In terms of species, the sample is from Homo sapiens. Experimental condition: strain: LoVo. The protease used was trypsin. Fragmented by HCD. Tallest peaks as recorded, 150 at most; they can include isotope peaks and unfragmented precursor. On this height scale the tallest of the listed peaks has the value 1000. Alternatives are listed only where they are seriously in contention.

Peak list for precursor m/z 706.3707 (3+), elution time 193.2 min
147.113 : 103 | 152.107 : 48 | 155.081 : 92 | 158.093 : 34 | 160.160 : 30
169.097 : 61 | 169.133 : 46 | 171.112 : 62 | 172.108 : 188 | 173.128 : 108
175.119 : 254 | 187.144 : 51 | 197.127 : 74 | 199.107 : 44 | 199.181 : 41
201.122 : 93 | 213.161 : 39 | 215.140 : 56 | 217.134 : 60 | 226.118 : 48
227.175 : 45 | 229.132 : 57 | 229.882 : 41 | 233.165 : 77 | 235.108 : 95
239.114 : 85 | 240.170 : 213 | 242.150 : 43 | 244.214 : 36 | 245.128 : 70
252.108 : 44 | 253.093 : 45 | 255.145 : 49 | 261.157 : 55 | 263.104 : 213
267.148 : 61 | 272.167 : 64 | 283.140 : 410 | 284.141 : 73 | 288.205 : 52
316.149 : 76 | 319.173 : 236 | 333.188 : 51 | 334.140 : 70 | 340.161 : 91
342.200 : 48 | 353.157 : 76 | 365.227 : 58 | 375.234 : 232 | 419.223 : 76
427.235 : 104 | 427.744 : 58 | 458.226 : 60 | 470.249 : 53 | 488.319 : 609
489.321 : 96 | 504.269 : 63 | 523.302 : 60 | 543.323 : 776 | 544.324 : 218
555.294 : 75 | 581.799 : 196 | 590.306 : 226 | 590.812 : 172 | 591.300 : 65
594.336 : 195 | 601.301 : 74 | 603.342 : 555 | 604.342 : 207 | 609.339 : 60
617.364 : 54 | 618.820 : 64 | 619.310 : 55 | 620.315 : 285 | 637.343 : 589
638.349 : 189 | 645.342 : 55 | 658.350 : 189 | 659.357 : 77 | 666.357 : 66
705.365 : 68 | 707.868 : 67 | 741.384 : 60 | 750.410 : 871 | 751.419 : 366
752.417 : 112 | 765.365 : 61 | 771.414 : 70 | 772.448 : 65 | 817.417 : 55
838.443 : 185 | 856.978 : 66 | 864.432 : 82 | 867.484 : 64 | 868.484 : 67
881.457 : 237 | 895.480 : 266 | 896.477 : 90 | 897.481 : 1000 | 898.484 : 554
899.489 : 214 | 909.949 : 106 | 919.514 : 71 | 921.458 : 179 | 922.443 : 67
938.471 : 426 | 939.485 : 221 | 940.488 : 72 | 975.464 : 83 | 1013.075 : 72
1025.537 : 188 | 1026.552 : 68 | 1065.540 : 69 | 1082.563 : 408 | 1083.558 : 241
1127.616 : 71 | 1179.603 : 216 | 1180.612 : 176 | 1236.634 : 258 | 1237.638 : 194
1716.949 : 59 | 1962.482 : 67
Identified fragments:
- 175.119: y1
- 288.205: y2
- 375.234: y3
- 488.319: y4
- 603.342: y5
- 750.410: y6
- 897.481: y7
- 1025.537: y8
- 1082.563: y9
- 1179.603: y10
- 590.306: y10 2+
- 1236.634: y11
- 618.820: y11 2+
- 172.108: b1
- 523.302: b4
- 637.343: b5
- 319.173: b5 2+
- 881.457: b7
- 938.471: b8
- 158.093: y1-NH3
- 504.269: y8-H2O 2+
- 1065.540: y9-NH3
- 581.799: y10-NH3 2+
- 620.315: b5-NH3
- 864.432: b7-NH3
- 921.458: b8-NH3
- 155.081: GP internal
- 173.128: LS-CO internal
- 187.144: IT-CO internal
- 197.127: IT-H2O internal
- 201.122: LS internal
- 215.140: IT internal
- 217.134: PF-CO internal
- 239.114: TH internal
- 245.128: PF internal
- 252.108: HN internal
- 283.140: PGQ internal
- 316.149: DLS internal
- 340.161: GPGQ internal
- 353.157: THN internal
- 284.141: PGQ internal 13C
- 489.321: y4 13C
- 590.812: y10 2+ 13C
- 604.342: y5 13C
- 638.349: b5 13C
- 751.419: y6 13C
- 752.417: y6 13C2
- 898.484: y7 13C
- 899.489: y7 13C2
- 1083.558: y9 13C
- 1180.612: y10 13C
- 1237.638: y11 13C
Likeliest peptide: [Carbamyl]-KITHNPFGPGQFFDLSIR (0.99)
PTMs: carbamylation on the N-terminus; Elemental formula: C98H145N27O26; Precursor mass error: +2.3 ppm; Share of listed intensity explained: 65%; Organism: Homo sapiens; Precursor neutral mass: 2116.090 Da